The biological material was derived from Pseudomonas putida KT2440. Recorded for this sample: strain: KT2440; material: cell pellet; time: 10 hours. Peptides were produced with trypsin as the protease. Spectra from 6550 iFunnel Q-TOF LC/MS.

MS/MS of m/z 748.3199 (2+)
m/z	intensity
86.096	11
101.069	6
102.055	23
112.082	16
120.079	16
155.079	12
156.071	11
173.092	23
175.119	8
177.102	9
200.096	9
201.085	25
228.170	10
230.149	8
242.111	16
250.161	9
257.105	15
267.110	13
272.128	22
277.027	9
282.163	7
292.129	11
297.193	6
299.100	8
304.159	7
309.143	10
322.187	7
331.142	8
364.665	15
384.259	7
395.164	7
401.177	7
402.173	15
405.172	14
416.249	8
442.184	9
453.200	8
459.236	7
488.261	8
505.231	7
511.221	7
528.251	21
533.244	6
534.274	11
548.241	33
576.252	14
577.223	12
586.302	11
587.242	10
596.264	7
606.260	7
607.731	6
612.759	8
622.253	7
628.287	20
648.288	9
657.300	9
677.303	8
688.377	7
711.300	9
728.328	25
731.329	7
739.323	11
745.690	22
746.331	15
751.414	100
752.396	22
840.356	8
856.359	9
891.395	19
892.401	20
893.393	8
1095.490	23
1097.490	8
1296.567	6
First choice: AEAEGFYAEHSER
Confidence: confident, 99%
Modifications: none; Error: -8.2 ppm; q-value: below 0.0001; Protein: Nucleoside diphosphate kinase (ndk, Q88PK1); Residues: 45-57; Precursor neutral mass: 1494.625 Da; Order not fixed by the main ion series: A1-E2, G5-F6, H10-S11
Peak identities:
  548.24 y9^2
  201.09 b2
  728.33 y6
  102.06 imm(E)
  173.09 a2
  1095.49 y9
  272.13 b3
  528.25 y4
  892.40 y7 M+1
  891.40 y7
  120.08 imm(F)
  364.67 y6^2
  739.32 p-18^2
  587.24 b6-18
  657.30 y5
  648.29 y11^2
  711.30 y6-17
  612.76 y10^2
  175.12 y1
  304.16 y2
  511.22 y4-17